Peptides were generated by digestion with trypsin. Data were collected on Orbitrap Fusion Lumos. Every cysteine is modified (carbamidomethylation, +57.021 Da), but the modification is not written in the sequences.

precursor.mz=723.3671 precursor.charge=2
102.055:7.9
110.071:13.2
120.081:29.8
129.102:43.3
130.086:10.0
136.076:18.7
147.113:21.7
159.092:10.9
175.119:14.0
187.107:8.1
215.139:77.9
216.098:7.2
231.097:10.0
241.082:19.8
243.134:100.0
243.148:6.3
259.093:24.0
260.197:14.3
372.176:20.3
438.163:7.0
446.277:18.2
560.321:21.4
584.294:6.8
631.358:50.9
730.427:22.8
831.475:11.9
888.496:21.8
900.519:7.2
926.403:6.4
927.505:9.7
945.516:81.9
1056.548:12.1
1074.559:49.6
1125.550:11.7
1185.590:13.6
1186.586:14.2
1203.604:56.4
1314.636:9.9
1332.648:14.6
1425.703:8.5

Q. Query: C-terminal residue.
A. It is lysine (K).

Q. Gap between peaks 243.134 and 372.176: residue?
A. Observed 129.042, residue mass 129.043, matched to glutamate (E).

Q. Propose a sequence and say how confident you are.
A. {"IEEEGGTVANWLK": "99%"}

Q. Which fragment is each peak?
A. 102.055 is immonium E, 129.102 is y1-H2O, 130.086 is y1-NH3, 147.113 is y1, 159.092 is immonium W, 215.139 is a2, 216.098 is int(GGT), 231.097 is int(EE-CO), 241.082 is int(EE-H2O), 243.134 is b2, 259.093 is int(EE), 260.197 is y2, 372.176 is b3, 446.277 is y3, 560.321 is y4, 631.358 is y5, 730.427 is y6, 831.475 is y7, 888.496 is y8, 927.505 is y9-H2O, 945.516 is y9, 1056.548 is y10-H2O, 1074.559 is y10, 1185.590 is y11-H2O, 1186.586 is y11-NH3, 1203.604 is y11, 1314.636 is y12-H2O, 1332.648 is y12

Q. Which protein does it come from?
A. RNA pseudouridylate synthase BT0642 (PI172_1058, A0AAD1BJD2), residues 184 to 196 (not unique: other genes encoding it, 9).

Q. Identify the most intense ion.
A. m/z 243.134 is due to b2, that is, the first 2 residues (IE), charge 1+.

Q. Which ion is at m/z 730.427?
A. The ion observed at m/z 730.427 is y6. It represents the last 6 residues (VANWLK), charge 1+.